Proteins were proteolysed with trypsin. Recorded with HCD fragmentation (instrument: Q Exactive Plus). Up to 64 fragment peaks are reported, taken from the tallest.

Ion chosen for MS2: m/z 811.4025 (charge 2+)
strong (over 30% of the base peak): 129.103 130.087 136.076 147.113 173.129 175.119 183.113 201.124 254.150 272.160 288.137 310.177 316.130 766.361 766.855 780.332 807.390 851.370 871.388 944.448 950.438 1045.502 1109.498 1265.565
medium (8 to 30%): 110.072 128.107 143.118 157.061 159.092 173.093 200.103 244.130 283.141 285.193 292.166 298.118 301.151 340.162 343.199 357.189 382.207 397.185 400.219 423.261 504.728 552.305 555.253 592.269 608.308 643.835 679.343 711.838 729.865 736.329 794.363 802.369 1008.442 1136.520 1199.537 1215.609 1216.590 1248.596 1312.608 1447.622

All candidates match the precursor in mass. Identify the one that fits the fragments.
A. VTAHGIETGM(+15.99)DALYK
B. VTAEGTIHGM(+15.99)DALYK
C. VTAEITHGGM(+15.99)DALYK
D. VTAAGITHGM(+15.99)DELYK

Chosen: D (VTAAGITHGM(+15.99)DELYK). The counts of b and y ions that match are 7 for A, 8 for B, 7 for C and 14 for D.

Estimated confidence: highly likely
Peak labels: 254.150 = b3-H2O; 310.177 = y2; 136.076 = Imm-Y; 183.113 = b2-H2O; 147.113 = y1; 129.103 = y1-H2O; 173.129 = a2; 130.087 = y1-NH3; 1045.502 = y9-CH4SO; 807.390 = y7-CH4SO; 201.124 = b2; 944.448 = y8-CH4SO; 871.388 = y7; 272.160 = b3; 1109.498 = y9; 301.151 = TAAG internal; 1215.609 = y11-CH4SO; 1008.442 = y8; 400.219 = b5; 173.093 = TA internal; 1199.537 = b12; 552.305 = y4; 110.072 = Imm-H; 382.207 = b5-H2O; 200.103 = AAG internal; 504.728 = y8++; 343.199 = b4; 292.166 = y2-H2O; 244.130 = TAA internal; 423.261 = y3; 555.253 = y9++